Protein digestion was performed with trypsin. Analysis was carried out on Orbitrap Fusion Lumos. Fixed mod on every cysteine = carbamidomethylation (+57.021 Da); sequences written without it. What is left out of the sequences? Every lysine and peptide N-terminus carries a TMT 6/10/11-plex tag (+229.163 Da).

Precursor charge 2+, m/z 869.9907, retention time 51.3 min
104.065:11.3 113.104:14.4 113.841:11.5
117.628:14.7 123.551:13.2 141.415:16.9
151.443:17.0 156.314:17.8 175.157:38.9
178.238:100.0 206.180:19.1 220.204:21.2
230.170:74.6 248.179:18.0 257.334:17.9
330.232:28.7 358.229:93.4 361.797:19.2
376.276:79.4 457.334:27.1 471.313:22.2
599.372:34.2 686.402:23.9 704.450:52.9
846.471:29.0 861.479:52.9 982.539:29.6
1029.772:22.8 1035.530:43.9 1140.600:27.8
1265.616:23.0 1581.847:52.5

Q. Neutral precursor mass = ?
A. M = (m/z − 1.00728) × 2 = 1737.967 Da.

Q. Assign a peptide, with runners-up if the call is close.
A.
#1 QIQSAYDNTIK: 99%

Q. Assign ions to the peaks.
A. 358.229 (b1) | 376.276 (y1) | 230.170 (whole tag) | 704.450 (y4) | 861.479 (precursor-NH3²⁺) | 1035.530 (b7) | 599.372 (b3) | 982.539 (y6) | 330.232 (a1) | 1140.600 (y8) | 686.402 (b4) | 471.313 (b2)